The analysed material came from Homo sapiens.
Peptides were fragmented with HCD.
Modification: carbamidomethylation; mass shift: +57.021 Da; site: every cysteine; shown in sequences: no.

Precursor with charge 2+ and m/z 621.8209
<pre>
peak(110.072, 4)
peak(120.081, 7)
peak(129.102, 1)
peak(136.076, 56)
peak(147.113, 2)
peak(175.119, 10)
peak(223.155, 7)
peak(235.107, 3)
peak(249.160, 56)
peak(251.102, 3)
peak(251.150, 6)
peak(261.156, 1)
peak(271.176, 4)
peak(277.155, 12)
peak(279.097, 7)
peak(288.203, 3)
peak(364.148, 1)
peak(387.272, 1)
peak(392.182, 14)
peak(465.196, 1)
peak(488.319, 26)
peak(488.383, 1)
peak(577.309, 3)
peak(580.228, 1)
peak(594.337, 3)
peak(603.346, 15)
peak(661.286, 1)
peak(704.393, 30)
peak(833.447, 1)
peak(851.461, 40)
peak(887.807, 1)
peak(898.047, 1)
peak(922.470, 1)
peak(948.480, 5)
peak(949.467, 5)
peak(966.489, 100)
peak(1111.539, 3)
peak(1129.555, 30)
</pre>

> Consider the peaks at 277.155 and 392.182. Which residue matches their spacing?
That is a gap of 115.027, so it matches aspartate (D) (residue mass 115.027).

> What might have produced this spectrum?
IYDFTDTVIR
Reliability: firm, 99%
Runners-up: none close

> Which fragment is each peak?
966.489	y8
136.076	Y immonium
249.160	a2
851.461	y7
704.393	y6
1129.555	y9
488.319	y4
603.346	y5
392.182	b3
277.155	b2
175.119	y1
120.081	F immonium
279.097	internal-YD
949.467	y8-NH3
948.480	y8-H2O
271.176	y2-NH3
288.203	y2
1111.539	y9-H2O
251.102	internal-YD-CO
833.447	y7-H2O
364.148	internal-DFT
387.272	y3
465.196	internal-FTDT

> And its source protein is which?
[Pyruvate dehydrogenase (acetyl-transferring)] kinase isozyme 1, mitochondrial (PDK1, Q15118), residues 135 to 144.

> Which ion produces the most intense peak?
That peak, m/z 966.489, is y8: the last 8 residues (DFTDTVIR), charge 1+.

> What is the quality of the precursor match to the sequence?
Against the calculated m/z of 621.8219, the error is -1.6 ppm.